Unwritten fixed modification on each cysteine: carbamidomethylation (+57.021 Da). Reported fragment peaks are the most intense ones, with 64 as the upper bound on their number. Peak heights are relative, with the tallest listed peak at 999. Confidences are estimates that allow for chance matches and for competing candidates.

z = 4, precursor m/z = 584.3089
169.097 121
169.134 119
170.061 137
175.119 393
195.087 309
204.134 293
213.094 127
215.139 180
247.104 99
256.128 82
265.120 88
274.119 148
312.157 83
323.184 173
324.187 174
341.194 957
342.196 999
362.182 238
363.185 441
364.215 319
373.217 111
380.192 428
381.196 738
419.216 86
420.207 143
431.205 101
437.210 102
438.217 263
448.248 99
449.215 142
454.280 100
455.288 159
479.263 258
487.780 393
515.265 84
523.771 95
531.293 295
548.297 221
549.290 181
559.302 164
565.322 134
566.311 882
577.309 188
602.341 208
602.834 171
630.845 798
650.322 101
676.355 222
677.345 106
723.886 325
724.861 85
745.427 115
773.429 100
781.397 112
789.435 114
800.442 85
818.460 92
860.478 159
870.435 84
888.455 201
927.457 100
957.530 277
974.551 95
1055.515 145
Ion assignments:
| m/z | ion |
|---|---|
| 175.119 | y1 |
| 256.128 | int(ASP) |
| 265.120 | a2 |
| 312.157 | int(PVD) |
| 431.205 | b3-H2O |
| 449.215 | b3 |
| 479.263 | y8-NH3 2+ |
| 487.780 | y8 2+ |
| 531.293 | y9 2+ |
| 548.297 | y4-NH3 |
| 559.302 | b4-H2O |
| 565.322 | y4 |
| 577.309 | b4 |
| 602.341 | y11 2+ |
| 630.845 | y12 2+ |
| 676.355 | y5-NH3 |
| 723.886 | y13 2+ |
| 773.429 | b6 |
| 781.397 | y14 2+ |
| 789.435 | y6-NH3 |
| 860.478 | y7-NH3 |
| 888.455 | b7 |
| 957.530 | y8-NH3 |
| 974.551 | y8 |
Top candidate: EYRKPVDWGAASPAIQSFRR, 0.99
Formula: C105H160N32O29
Calculated monoisotopic mass: 2333.2029 Da
Mass error: +1.5 ppm
Matched intensity: 35%
Bonds covered: 10 of 19
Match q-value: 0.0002
Order not shown by the fragments: E1-R3, P5-V6, P13-Q16, S17-R19

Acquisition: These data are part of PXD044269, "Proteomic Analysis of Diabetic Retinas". In terms of species, the sample is from Mus musculus. Sample conditions: strain: C57BL/6J; material: retina; extract: global proteome (no glycan enrichment). Digestion protease: trypsin. Spectra were recorded on LTQ Orbitrap Velos using HCD fragmentation.